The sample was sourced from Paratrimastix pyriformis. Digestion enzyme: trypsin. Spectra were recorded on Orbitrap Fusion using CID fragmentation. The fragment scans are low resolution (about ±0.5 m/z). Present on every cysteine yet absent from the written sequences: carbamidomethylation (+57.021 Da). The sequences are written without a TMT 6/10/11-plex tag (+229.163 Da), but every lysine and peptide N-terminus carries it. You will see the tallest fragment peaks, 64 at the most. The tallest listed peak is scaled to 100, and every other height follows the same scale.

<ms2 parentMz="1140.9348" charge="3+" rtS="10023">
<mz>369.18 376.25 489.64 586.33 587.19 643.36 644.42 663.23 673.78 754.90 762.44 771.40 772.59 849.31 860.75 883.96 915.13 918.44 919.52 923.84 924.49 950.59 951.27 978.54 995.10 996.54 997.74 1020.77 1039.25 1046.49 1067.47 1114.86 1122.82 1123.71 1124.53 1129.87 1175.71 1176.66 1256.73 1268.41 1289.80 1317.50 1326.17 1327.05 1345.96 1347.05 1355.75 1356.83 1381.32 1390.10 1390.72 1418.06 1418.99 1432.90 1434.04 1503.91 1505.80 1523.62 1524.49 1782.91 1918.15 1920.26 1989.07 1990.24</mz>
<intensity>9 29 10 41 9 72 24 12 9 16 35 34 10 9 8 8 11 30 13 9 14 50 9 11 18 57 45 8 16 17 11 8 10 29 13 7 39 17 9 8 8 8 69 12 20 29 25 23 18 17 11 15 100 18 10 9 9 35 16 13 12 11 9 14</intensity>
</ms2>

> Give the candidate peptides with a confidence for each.
TANFVSFPYVFENTAASGIEQFQGPIK
Chance of being right: 0.99
Other possibilities: none found

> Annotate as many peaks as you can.
643.36  y4
996.54  b7
950.59  b15-H2O++
997.74  b7 13C
586.33  y3
1175.71  y8
1523.62  b26++
762.44  b5
771.40  y5
918.44  y6
1123.71  b19++
376.25  y1
1355.75  b10
644.42  y4 13C
1356.83  b10 13C
1345.96  y10
1432.90  y11
995.10  b16++
1390.10  b23++
1046.49  y7
1176.66  y8 13C
1418.06  b24++
919.52  y6 13C
663.23  b4
1918.15  b15
1067.47  b18++
915.13  b14-H2O++
978.54  b7-H2O
772.59  y5 13C
1434.04  y11 13C
849.31  b6
1503.91  y12
923.84  b14++
1256.73  b9
587.19  y3 13C
1989.07  b16
1114.86  b19-H2O++

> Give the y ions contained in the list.
y1, y3, y4, y5, y6, y7, y8, y10, y11 and y12.

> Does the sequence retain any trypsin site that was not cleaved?
None present.

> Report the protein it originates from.
Thioredoxin domain-containing protein (PAPYR_4644, A0ABQ8UM47), residues 490 to 516.